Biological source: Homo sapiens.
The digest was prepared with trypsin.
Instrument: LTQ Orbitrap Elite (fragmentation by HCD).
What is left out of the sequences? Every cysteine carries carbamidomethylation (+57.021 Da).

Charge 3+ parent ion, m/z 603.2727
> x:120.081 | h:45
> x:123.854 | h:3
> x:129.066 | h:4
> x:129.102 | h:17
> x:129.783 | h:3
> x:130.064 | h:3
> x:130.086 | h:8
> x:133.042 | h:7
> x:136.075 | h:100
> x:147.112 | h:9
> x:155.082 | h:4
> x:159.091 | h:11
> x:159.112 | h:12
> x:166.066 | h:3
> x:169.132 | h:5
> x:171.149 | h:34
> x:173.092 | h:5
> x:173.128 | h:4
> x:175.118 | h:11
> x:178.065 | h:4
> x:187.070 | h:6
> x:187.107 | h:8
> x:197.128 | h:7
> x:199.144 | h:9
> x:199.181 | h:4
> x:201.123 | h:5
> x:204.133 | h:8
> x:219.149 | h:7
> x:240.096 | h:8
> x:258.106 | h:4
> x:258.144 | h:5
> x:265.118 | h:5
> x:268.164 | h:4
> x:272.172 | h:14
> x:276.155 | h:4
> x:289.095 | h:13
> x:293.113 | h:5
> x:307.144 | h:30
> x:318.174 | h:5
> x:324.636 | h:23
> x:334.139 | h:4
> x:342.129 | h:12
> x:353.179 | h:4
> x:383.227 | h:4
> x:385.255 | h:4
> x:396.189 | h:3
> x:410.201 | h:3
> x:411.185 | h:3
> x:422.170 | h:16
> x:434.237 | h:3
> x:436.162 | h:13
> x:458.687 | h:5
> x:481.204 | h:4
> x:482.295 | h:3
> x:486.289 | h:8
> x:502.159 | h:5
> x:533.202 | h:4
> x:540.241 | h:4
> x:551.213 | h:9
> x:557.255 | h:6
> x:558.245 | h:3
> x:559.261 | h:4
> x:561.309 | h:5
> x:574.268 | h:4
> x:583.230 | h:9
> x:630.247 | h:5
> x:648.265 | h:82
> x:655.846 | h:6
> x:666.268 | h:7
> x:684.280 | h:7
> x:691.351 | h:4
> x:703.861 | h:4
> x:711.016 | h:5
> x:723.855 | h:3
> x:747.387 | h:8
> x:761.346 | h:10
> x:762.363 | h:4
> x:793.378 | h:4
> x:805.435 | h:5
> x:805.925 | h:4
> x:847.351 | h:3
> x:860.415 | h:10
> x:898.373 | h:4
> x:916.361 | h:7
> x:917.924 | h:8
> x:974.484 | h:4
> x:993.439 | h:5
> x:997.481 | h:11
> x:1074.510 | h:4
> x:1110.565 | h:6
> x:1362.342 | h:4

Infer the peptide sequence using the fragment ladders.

Precursor at m/z 603.2727 and 3+, hence neutral mass 1806.796 Da.

y ions read from the C-terminal end; the starting point is water plus a proton (19.018):
y1 147.112: +128.094 = K
y2 307.144: +160.032 = C(+57.02)
y3 422.170: +115.026 = D
y4 551.213: +129.043 = E
y5 648.265: +97.052 = P
y6 761.346: +113.081 = L/I
Gap between the last y ion and the whole peptide (MH+): 1046.46 = a gap, not read here

b ions in order from the N-terminus, measured from a proton (1.007):
b2 289.095: +288.088 = a gap that may be C(+57.02) + Q (this step gives no order)
b3 436.162: +147.067 = F
b4 583.230: +147.068 = F
b5 684.280: +101.050 = T
b6 847.351: +163.071 = Y

Across the two ladders, b 847.351 to the complement of y 761.346: 200.11 = a gap that may be L/I + S, or T + V (this step gives no order)

From these steps alone: (288.088 Da)FFTY(200.11 Da)LPEDCK. Each L may be isoleucine.

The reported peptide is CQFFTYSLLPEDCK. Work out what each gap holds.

288.088 = C(cam)Q (calculated 288.089)
200.11 = SL (calculated 200.116)
Total: 1806.796 Da calculated, 1806.796 Da from the precursor.

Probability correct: 0.99
Interpreted peaks: 120.081 is imm F, 129.102 is y1-H2O, 130.086 is y1-NH3, 133.042 is a1, 136.075 is imm Y, 147.112 is y1, 173.128 is internal SL-CO, 201.123 is internal SL, 265.118 is internal TY, 289.095 is b2, 307.144 is y2, 324.636 is y5++, 342.129 is internal PED, 396.189 is internal FFT, 422.170 is y3, 436.162 is b3, 502.159 is internal PEDC, 533.202 is y4-H2O, 551.213 is y4, 583.230 is b4, 630.247 is y5-H2O, 648.265 is y5, 666.268 is b5-H2O, 684.280 is b5, 761.346 is y6, 847.351 is b6, 916.361 is b7-H2O